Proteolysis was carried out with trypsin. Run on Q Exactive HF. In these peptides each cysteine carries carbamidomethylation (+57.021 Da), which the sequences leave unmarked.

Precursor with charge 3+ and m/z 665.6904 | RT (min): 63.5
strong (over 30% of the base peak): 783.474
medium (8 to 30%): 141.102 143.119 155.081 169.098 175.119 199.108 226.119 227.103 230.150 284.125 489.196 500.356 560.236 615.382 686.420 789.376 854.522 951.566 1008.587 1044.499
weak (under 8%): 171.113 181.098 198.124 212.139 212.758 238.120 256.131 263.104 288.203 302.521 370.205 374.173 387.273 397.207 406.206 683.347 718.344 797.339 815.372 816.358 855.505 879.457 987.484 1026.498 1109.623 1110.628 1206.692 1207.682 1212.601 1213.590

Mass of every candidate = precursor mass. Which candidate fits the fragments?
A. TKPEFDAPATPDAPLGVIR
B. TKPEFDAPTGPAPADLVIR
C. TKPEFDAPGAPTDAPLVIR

B: TKPEFDAPTGPAPADLVIR. b and y ions with a match: 8 for A, 18 for B and 11 for C.

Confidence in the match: firm, 99%
Assignments:
- AP-28 internal, 141.102
- GP internal, 155.081
- AP internal, 169.098
- PT-28 internal, 171.113
- y(1), 175.119
- PT-18 internal, 181.098
- PT internal, 199.108
- b(2)-18, 212.139
- GPA internal, 226.119
- PE internal, 227.103
- b(2), 230.150
- PTG-18 internal, 238.120
- PTG internal, 256.131
- FD internal, 263.104
- DAP internal, 284.125
- y(2), 288.203
- PEF internal, 374.173
- y(3), 387.273
- PADL internal, 397.207
- PEFD internal, 489.196
- y(4), 500.356
- PEFDA internal, 560.236
- y(5), 615.382
- y(6), 686.420
- b(6), 718.344
- y(7), 783.474
- b(7), 789.376
- y(8), 854.522
- y(9), 951.566
- b(9), 987.484
- y(10), 1008.587
- b(10)-18, 1026.498
- b(10), 1044.499
- y(11), 1109.623
- y(12), 1206.692
- b(12), 1212.601